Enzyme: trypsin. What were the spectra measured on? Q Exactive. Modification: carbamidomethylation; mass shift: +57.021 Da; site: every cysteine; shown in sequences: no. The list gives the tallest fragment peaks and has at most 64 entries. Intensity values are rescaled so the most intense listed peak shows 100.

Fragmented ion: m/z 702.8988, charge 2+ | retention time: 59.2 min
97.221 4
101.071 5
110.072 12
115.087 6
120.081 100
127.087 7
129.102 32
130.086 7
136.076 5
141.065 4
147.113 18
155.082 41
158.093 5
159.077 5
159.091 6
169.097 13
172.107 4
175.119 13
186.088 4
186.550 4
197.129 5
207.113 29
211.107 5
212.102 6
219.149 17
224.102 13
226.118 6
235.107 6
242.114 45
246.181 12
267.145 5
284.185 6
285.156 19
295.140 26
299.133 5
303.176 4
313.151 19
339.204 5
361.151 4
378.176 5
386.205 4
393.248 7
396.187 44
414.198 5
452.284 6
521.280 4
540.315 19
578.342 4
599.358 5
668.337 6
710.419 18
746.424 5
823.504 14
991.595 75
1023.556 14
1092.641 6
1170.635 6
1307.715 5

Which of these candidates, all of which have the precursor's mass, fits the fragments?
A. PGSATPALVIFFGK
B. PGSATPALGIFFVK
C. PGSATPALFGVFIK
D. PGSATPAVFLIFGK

Best fit: B

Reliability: near certain, 99%
Assignments:
immonium F 120.081
a2 127.087
y1-H2O 129.102
y1-NH3 130.086
internal SA-H2O 141.065
y1 147.113
b2 155.082
internal SA 159.077
internal PA 169.097
b3-H2O 224.102
b3 242.114
y2 246.181
a4 285.156
b4-H2O 295.140
b4 313.151
internal PALG 339.204
a5 386.205
y3 393.248
b5-H2O 396.187
b5 414.198
internal PALGI 452.284
y4 540.315
internal PALGIF 599.358
y6 710.419
y7 823.504
y9 991.595
y10 1092.641
y13 1307.715